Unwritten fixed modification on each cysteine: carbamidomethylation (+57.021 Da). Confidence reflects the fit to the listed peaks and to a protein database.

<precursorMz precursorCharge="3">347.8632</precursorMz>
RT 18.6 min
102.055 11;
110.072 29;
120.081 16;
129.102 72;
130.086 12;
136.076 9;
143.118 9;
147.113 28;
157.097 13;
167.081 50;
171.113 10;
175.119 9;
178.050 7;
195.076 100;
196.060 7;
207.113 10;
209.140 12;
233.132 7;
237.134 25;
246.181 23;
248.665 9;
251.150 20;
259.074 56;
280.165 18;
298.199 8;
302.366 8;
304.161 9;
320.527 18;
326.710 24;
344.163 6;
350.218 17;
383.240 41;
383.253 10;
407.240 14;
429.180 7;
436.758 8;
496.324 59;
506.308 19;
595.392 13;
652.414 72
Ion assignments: 147.113 -> y1; 246.181 -> y2; 383.240 -> y3; 496.324 -> y4; 248.665 -> y4²⁺; 595.392 -> y5; 298.199 -> y5²⁺; 652.414 -> y6; 326.710 -> y6²⁺; 383.253 -> y7²⁺; 129.102 -> y1-H2O; 130.086 -> y1-NH3; 259.074 -> b2-H2O; 429.180 -> b4-H2O; 102.055 -> a1; 143.118 -> IG-CO internal; 157.097 -> GV internal; 171.113 -> IG internal; 209.140 -> HV-CO internal; 237.134 -> HV internal; 251.150 -> IH internal; 350.218 -> VIH internal; 407.240 -> GVIH internal; 110.072 -> imm. H
Assignment: EM(ox)IGVIHVK
Conf.: 0.99
Alternatives: none
Chemical formula: C46H80N12O13S | Calculated mass: 1040.5689 Da | Precursor error: -1.0 ppm | Share of listed intensity explained: 66% | Bonds covered: 7 of 8 | Measured neutral mass: 1040.568 Da

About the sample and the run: Sample from Legionella pneumophila. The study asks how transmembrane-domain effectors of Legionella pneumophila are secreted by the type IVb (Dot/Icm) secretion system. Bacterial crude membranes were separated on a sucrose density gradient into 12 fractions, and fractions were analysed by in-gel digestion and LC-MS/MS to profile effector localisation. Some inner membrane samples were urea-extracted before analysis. For digestion, trypsin was used. Fragmentation: HCD; instrument: Q Exactive.